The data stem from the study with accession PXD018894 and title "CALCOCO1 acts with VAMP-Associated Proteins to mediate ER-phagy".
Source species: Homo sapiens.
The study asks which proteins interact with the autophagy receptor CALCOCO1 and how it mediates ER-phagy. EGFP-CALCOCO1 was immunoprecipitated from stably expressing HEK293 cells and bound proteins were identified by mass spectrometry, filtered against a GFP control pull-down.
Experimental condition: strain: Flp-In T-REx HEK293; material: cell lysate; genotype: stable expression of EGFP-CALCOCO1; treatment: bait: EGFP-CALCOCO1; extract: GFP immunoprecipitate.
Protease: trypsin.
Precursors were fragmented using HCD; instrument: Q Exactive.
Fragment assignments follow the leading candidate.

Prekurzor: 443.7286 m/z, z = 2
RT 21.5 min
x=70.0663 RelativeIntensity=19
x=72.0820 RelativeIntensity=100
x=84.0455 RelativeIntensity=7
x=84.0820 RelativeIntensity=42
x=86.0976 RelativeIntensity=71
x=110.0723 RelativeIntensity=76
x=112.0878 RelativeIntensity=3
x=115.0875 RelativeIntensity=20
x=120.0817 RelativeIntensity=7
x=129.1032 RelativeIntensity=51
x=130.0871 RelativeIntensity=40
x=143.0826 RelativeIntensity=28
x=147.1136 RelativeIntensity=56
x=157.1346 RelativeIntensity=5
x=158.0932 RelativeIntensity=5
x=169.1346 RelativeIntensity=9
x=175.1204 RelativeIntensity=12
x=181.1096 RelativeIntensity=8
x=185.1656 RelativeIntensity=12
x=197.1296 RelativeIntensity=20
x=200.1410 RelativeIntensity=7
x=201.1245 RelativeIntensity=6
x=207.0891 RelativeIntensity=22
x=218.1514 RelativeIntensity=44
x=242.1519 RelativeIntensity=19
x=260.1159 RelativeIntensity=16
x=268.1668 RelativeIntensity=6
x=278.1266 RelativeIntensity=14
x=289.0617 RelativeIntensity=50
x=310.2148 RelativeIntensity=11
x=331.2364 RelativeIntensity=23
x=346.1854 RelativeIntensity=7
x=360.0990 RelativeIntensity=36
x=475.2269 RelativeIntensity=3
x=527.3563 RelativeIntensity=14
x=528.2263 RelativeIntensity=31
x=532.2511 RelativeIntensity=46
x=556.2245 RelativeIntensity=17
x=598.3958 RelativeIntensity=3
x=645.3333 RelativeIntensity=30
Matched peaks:
y1 +K	147.11
y2 +A	218.15
y3 +L	331.24
y5 +PV	527.36
y6 +A	598.40
b2 +HC[+47.9847]	289.06
b3 +A	360.10
b5 +PV	556.22
y1-H2O	129.10
y1-NH3	130.09
y2-H2O	200.14
y2-NH3	201.12
a5	528.23
internal-PV-CO	169.13
internal-PV	197.13
internal-APV	268.17
internal-PVL	310.21
imm(P)	70.07
imm(V)	72.08
imm(K-NH3)	84.08
imm(L/I)	86.10
imm(H)	110.07
Hits:
- HC[+47.9847]APVLAK | 85%
PTMs: trioxidation on C2; Chemical formula: C37H63N11O12S; Error: +5.4 ppm; Explained intensity: 73%; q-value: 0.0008; Protein match: Transcription initiation factor TFIID subunit 6 (TAF6, P49848); Location: 430-437; Protein's organism: Homo sapiens; Observed mass: 885.443 Da